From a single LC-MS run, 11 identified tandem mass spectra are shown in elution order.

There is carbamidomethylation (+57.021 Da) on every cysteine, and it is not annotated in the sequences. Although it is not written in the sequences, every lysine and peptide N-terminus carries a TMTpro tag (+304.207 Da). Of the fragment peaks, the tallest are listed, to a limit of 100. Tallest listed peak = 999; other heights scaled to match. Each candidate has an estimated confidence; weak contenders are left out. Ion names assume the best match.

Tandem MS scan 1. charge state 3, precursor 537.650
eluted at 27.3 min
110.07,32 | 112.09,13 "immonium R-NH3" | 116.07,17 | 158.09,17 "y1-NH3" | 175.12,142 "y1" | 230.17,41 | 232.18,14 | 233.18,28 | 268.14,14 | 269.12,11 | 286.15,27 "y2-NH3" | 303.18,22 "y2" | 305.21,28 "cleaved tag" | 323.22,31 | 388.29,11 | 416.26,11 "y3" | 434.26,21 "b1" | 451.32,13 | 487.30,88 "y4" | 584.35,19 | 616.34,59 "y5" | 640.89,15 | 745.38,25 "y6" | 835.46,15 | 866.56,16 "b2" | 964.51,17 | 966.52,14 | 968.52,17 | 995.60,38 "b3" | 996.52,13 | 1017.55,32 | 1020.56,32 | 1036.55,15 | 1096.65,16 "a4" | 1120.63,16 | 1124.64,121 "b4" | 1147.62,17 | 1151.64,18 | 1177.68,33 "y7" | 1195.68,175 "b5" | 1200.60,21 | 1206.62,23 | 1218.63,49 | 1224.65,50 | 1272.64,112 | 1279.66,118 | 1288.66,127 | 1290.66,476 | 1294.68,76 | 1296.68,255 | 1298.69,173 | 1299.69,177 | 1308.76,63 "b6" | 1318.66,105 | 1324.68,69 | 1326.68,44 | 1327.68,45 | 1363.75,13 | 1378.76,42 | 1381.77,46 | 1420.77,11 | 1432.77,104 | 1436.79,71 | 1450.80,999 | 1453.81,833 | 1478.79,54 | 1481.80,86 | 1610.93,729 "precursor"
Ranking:
- EKEEAIQR: highly likely, 90%
Calculated mass: 1609.9285 Da | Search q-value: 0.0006 | Residues the ladder does not order: none

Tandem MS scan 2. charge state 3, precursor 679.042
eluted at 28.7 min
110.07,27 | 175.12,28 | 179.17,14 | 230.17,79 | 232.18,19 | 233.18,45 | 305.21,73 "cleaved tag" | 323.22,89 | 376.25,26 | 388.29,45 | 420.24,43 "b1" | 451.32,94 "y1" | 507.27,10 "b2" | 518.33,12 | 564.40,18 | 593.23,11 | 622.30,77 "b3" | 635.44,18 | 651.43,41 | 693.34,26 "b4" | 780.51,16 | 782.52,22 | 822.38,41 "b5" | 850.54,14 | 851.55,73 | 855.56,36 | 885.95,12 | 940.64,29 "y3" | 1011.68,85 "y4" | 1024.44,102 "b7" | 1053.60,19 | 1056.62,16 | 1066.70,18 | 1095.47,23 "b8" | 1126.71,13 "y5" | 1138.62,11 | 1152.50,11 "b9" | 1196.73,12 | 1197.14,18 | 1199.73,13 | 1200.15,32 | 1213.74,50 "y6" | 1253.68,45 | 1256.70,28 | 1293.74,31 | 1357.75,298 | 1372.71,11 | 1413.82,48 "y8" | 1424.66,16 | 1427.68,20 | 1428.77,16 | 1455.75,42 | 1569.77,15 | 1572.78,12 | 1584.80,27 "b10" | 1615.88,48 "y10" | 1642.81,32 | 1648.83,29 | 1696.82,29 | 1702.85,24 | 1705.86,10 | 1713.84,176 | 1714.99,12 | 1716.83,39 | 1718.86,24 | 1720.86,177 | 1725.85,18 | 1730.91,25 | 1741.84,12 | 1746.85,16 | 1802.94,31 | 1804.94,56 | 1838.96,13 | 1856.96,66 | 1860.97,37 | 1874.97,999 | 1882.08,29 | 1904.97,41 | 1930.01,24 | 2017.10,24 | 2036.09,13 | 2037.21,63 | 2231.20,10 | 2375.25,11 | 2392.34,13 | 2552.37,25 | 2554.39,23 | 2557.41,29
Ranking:
- DSDAESDAGKK: almost certain, 99%
Calculated mass: 2034.1051 Da | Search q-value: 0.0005 | Residues the ladder does not order: none

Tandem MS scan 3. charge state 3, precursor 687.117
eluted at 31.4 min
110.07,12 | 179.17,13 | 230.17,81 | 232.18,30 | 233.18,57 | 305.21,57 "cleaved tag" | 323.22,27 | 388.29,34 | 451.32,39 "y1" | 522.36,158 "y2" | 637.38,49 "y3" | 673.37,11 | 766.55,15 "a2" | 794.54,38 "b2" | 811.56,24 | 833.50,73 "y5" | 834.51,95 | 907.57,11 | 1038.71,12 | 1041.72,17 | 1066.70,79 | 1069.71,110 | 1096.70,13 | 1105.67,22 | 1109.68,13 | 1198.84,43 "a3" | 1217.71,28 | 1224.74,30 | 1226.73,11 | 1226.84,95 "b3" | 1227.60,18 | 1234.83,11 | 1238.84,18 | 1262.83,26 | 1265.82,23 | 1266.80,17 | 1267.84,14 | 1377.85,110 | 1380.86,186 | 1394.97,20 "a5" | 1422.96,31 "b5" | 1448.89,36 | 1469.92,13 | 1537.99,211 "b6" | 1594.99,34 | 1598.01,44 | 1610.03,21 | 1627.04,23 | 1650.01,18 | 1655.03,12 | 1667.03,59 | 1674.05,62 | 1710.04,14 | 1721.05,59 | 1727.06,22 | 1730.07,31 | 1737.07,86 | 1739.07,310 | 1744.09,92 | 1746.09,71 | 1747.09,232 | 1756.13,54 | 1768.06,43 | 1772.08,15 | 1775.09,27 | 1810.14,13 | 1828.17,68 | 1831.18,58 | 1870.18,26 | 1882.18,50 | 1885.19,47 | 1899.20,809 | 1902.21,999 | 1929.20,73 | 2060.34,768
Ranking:
- GKKPVDAK: highly likely, 90%
Calculated mass: 2058.3307 Da | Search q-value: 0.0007 | Residues the ladder does not order: G1-K2, P4-V5

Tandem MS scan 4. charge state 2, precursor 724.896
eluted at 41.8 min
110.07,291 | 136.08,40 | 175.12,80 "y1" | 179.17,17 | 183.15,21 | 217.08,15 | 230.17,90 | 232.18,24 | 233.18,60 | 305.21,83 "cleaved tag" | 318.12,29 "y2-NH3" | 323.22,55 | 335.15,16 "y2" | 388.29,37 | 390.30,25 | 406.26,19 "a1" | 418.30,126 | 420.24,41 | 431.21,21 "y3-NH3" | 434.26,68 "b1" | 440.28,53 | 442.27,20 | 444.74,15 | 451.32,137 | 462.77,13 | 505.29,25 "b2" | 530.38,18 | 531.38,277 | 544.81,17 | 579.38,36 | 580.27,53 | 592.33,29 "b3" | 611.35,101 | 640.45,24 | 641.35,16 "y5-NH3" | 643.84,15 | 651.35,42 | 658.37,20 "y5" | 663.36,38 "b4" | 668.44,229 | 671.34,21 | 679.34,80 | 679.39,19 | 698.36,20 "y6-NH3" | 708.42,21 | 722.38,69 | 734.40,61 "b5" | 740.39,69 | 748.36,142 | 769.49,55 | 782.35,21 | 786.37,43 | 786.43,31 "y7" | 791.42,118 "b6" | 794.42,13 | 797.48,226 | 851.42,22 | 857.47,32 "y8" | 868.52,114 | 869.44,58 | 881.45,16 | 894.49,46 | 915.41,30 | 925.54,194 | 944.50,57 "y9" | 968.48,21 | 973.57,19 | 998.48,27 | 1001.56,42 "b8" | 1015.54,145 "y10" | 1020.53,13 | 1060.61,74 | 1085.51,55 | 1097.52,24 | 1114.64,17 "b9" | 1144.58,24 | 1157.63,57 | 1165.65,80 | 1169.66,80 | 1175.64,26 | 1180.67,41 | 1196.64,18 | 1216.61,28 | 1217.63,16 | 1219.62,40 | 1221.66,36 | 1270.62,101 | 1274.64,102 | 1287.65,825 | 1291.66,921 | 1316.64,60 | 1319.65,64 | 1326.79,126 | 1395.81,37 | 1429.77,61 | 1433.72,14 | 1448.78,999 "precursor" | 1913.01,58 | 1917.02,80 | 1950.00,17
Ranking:
- EASAAGPIICR: highly likely, 90%
Calculated mass: 1447.7778 Da | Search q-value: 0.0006 | Source protein: Proton myo-inositol cotransporter (Slc2a13, Q921A2) | Position in protein: 294-304 | Residues the ladder does not order: P7-I8

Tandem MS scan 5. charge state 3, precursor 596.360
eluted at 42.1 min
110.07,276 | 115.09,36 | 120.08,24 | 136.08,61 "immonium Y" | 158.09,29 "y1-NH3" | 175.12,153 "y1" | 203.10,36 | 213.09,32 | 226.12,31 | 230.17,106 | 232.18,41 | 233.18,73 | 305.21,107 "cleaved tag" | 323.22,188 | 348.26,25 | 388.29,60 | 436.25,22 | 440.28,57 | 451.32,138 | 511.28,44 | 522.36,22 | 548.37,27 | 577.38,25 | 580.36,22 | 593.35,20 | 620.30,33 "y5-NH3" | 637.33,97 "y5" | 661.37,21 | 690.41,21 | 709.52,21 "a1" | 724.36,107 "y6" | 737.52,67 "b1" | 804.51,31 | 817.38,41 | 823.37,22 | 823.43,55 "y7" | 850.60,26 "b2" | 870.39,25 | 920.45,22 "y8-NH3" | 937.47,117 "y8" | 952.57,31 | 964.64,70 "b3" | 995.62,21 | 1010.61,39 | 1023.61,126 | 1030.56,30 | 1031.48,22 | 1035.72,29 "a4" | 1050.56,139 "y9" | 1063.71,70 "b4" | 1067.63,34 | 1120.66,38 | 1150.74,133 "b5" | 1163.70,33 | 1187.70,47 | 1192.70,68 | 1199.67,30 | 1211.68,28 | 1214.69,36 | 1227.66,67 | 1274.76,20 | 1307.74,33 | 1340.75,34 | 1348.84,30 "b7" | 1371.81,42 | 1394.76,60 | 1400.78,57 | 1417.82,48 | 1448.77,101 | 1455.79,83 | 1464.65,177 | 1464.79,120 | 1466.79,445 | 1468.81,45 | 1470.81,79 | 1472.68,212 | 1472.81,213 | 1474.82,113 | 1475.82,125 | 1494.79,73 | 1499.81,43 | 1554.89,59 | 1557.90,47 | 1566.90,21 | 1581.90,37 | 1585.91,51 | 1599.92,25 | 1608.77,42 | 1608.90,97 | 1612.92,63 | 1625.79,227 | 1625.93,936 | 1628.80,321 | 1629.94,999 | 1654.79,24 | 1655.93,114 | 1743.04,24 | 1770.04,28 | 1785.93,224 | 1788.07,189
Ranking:
- KINVSPTTYR: highly likely, 90%
Calculated mass: 1786.0598 Da | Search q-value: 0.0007 | Residues the ladder does not order: P6-T7, T8-Y9

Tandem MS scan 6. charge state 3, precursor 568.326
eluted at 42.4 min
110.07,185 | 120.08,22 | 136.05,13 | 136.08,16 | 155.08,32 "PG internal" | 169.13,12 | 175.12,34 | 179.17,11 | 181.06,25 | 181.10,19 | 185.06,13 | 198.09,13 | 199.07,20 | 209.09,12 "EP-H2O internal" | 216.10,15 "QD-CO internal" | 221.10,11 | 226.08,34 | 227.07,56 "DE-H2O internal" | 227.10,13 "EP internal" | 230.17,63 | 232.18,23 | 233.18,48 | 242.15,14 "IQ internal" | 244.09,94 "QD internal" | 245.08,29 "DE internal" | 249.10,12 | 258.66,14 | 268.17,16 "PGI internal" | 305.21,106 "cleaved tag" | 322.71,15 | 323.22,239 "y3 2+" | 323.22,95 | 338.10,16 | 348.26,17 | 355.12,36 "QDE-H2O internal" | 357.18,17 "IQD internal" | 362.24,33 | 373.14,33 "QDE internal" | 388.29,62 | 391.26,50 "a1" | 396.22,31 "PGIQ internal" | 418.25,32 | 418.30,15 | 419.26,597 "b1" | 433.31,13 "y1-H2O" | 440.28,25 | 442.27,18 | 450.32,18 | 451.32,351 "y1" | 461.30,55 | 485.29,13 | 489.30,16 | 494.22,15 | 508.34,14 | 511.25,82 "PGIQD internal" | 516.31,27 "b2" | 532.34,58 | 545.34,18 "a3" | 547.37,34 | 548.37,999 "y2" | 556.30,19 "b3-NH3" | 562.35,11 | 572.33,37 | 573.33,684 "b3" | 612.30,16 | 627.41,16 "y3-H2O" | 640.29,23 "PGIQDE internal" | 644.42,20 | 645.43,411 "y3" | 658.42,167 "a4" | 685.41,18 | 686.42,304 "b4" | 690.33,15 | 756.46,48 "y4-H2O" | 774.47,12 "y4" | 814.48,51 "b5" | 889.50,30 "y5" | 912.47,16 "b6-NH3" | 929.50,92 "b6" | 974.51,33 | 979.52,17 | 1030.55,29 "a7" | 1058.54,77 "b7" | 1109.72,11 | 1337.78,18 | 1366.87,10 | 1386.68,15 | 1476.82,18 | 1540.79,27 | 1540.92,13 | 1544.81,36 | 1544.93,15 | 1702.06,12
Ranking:
- NPGIQDEPPK: almost certain, 99%
Calculated mass: 1701.9547 Da | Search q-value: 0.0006 | Source protein: 8-oxo-dGDP phosphatase NUDT18 (Nudt18, Q641Y7) | Position in protein: 280-289 | Residues the ladder does not order: none

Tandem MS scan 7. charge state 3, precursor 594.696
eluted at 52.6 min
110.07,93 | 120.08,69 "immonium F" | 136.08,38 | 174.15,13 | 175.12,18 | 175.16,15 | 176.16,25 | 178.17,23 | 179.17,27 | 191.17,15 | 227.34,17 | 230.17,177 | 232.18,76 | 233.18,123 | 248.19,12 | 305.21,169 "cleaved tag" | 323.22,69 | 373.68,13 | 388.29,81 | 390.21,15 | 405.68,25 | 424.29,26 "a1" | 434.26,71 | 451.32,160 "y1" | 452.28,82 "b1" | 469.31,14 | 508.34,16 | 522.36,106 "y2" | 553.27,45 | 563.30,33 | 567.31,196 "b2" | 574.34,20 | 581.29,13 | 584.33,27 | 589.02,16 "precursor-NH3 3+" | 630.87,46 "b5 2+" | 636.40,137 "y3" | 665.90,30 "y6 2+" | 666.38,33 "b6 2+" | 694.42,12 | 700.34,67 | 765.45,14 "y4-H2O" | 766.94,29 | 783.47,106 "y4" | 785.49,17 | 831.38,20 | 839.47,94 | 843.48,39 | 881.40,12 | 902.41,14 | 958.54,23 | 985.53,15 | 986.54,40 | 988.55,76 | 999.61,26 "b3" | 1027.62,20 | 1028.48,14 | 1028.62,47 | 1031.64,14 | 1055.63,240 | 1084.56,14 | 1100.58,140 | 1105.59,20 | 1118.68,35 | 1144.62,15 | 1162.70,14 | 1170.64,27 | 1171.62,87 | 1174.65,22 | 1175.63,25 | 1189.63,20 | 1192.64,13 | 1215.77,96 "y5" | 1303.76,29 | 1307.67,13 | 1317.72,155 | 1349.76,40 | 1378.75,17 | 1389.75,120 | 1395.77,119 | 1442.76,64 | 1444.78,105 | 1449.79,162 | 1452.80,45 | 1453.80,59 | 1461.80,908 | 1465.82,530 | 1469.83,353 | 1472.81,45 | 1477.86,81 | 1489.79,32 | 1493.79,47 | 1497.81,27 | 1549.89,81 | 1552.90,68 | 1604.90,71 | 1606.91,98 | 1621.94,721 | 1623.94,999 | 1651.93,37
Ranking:
- FDKFNAK: highly likely, 90%
Calculated mass: 1781.0657 Da | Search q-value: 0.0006 | Source protein: AMP deaminase 2 (Ampd2, Q02356) | Position in protein: 433-439 | Residues the ladder does not order: none

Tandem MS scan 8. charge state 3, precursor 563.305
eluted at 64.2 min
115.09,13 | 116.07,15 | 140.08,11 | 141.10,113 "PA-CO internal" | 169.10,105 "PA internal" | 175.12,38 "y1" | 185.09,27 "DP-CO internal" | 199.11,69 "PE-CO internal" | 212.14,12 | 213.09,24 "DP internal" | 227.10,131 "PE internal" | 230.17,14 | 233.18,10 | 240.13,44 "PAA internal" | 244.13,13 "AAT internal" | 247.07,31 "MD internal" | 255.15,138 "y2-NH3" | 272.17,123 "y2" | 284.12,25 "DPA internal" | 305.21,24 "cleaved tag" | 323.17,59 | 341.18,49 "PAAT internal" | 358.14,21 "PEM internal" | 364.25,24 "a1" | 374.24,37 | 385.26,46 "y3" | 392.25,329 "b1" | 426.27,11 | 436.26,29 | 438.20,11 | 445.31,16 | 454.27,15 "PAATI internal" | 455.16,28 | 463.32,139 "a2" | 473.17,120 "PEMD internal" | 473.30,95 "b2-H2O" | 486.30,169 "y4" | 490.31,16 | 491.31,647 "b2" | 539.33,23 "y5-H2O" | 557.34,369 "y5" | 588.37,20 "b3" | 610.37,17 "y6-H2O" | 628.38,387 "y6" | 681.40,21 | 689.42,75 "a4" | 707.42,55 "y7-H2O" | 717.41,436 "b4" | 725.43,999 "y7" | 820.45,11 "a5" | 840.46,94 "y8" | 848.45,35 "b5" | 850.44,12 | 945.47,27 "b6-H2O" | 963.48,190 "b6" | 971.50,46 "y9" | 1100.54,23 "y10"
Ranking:
- SVPEMDPAATIPR: almost certain, 99%
Calculated mass: 1686.8935 Da | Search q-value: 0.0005 | Residues the ladder does not order: none

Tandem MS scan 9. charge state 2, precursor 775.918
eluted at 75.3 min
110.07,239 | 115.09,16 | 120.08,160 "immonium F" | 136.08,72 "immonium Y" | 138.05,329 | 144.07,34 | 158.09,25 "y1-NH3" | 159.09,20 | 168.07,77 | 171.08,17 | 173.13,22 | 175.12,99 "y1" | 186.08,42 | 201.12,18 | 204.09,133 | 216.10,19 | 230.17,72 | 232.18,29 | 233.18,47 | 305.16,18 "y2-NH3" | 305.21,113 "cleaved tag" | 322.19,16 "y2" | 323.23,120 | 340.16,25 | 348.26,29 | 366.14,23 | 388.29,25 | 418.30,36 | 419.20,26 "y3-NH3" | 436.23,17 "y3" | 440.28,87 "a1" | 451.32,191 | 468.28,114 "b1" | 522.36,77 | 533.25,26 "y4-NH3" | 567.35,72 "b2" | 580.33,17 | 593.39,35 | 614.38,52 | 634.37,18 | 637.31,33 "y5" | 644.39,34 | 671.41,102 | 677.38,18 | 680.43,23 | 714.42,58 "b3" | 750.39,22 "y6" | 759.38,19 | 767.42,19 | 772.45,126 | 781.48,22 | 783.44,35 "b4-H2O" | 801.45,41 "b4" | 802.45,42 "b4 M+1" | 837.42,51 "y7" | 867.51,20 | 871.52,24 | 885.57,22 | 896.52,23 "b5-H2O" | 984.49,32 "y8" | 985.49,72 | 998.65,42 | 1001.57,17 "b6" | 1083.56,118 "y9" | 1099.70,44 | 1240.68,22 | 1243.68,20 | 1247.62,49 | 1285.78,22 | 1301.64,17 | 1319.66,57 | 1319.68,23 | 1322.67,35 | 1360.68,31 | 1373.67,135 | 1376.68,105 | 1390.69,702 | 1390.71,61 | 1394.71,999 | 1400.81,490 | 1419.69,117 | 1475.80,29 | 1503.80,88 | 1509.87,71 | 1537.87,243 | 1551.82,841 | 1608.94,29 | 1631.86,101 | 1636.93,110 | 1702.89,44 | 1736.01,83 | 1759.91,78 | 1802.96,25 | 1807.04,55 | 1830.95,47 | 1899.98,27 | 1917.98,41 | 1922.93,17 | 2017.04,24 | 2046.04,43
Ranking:
- YVFSISNNFR: highly likely, 90%
Calculated mass: 1549.8214 Da | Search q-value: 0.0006 | Source protein: ST8 alpha-N-acetyl-neuraminide alpha-2,8-sialyltransferase 3 (St8sia3, G3V8D0) | Position in protein: 136-145 | Residues the ladder does not order: none

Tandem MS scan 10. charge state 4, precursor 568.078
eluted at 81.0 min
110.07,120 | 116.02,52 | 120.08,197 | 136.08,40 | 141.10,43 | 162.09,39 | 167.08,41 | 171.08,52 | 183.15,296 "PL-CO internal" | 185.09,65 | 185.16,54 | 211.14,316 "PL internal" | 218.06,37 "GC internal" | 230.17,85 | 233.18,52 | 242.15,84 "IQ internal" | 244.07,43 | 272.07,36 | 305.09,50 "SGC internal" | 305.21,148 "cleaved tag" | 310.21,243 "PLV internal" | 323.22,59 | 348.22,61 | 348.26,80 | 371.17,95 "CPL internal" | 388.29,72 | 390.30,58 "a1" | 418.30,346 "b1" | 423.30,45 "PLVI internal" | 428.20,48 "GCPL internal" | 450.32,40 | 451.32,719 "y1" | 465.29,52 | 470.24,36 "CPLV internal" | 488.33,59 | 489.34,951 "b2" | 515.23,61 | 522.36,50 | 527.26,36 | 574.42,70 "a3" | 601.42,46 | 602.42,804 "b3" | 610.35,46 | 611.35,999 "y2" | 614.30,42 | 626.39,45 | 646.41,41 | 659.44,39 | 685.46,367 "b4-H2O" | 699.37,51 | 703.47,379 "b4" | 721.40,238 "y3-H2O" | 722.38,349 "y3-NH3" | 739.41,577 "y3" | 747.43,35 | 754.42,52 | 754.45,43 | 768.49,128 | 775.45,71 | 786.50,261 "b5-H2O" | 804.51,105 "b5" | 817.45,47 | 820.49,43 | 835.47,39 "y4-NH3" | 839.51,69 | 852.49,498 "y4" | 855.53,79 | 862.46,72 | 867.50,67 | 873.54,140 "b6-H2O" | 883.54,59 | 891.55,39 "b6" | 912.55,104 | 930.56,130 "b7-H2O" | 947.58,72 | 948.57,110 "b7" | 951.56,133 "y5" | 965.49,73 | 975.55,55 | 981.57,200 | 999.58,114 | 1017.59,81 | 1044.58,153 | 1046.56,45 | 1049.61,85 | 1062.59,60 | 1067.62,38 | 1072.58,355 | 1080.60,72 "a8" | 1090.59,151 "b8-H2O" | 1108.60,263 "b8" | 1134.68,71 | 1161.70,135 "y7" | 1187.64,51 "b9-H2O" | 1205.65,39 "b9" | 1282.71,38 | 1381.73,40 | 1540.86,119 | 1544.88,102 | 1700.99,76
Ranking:
- LALTTSGCPLVIQCK: almost certain, 99%
Calculated mass: 2268.2831 Da | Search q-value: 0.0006 | Residues the ladder does not order: none

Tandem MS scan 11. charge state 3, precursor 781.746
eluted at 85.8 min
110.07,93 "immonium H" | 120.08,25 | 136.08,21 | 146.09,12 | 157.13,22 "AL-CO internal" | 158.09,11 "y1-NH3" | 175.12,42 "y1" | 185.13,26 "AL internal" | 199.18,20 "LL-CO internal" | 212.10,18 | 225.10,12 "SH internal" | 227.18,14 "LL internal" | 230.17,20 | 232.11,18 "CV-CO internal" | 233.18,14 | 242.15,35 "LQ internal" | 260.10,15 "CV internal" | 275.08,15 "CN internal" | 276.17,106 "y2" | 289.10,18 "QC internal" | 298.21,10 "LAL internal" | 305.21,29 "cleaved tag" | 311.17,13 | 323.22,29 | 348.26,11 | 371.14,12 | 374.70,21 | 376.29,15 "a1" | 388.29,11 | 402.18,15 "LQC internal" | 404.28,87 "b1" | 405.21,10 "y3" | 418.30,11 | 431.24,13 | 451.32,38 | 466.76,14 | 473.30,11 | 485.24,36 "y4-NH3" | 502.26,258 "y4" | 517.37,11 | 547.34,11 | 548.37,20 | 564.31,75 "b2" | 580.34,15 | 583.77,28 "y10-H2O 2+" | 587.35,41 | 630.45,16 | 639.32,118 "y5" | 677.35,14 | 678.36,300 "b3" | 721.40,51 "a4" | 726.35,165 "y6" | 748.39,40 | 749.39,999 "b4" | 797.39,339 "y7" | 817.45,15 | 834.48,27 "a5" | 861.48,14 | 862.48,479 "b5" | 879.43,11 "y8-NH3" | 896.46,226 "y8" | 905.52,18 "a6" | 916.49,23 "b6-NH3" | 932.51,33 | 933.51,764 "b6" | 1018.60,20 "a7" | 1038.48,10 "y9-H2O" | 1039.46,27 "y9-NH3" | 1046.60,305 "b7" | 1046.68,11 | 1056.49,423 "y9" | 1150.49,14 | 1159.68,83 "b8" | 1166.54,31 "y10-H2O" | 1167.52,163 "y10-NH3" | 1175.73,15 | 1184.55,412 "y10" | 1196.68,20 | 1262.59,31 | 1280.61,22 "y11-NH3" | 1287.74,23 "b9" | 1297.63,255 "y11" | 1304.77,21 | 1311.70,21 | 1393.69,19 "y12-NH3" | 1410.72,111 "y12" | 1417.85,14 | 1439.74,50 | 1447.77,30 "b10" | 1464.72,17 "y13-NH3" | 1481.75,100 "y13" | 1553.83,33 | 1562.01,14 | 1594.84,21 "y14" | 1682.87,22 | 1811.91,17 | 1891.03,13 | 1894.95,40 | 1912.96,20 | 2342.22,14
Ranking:
- VCNALALLQCVASHPETR: almost certain, 99%
Calculated mass: 2342.2160 Da | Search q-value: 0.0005 | Source protein: CCR4-NOT transcription complex subunit 9 (Cnot9, Q5PQL2) | Position in protein: 90-107 | Residues the ladder does not order: none

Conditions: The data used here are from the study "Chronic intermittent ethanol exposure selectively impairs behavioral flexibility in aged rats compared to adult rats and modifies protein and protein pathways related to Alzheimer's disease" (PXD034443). Organism(s): Rattus norvegicus. Sample conditions: material: hippocampus; time: aged (70 weeks old at start); tmt mix: ethanol gavage and water gavage rats; fraction: 19. The protease used was trypsin. Which instrument? Q Exactive HF.